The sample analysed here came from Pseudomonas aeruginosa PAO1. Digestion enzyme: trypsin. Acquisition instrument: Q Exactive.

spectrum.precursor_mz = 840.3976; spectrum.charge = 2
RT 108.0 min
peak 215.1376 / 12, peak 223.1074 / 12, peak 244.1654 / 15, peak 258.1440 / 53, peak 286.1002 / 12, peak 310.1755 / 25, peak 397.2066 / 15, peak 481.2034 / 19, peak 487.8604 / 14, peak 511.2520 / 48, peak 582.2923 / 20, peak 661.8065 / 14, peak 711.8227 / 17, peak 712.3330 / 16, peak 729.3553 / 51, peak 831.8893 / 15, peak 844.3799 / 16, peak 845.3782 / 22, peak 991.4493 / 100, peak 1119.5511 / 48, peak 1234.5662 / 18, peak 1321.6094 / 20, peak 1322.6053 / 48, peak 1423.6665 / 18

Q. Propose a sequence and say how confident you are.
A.
- SGLTSDKFDFAGGSYK, probability 0.99

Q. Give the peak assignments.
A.
991.45,y9
258.14,b3
729.36,y7
1119.55,y10
511.25,y5
310.18,y2
582.29,y6
1321.61,y12
481.20,int(FDFA)
1234.57,y11
711.82,y13++
712.33,y7-NH3
844.38,y8
831.89,parent-NH3++
397.21,y3
215.14,int(LT)